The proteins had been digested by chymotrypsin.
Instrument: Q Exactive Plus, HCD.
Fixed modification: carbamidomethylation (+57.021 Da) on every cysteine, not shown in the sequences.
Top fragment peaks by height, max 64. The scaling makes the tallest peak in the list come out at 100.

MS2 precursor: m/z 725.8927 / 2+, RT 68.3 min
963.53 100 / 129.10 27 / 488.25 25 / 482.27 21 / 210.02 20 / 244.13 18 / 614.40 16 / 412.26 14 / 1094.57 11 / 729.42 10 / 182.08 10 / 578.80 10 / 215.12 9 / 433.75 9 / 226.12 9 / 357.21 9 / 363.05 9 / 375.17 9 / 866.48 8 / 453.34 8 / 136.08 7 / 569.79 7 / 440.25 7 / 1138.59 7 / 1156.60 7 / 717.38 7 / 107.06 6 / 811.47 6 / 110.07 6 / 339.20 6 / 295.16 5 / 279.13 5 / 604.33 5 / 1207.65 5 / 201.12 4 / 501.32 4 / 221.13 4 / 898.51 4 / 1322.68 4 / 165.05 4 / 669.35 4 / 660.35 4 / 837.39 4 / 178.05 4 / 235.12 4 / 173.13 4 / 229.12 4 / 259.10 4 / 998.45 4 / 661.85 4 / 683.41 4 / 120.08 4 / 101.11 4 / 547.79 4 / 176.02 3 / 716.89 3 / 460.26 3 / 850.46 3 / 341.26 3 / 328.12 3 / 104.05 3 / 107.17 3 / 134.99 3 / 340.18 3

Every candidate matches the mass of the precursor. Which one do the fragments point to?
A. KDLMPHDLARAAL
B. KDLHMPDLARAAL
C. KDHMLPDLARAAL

A, that is, KDLMPHDLARAAL.

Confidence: near certain, 99%
Annotated peaks: 501.32 -> y5, 614.40 -> y6, 729.42 -> y7, 866.48 -> y8, 433.75 -> y8²⁺, 963.53 -> y9, 482.27 -> y9²⁺, 1094.57 -> y10, 547.79 -> y10²⁺, 1207.65 -> y11, 604.33 -> y11²⁺, 1322.68 -> y12, 661.85 -> y12²⁺, 244.13 -> b2, 357.21 -> b3, 488.25 -> b4, 837.39 -> b7, 660.35 -> b12²⁺, 226.12 -> b2-H2O, 339.20 -> b3-H2O, 340.18 -> b3-NH3, 101.11 -> a1, 460.26 -> a4, 716.89 -> prec-H2O²⁺, 717.38 -> prec-NH3²⁺, 201.12 -> int(DL-CO), 229.12 -> int(DL), 235.12 -> int(PH), 104.05 -> imm M, 110.07 -> imm H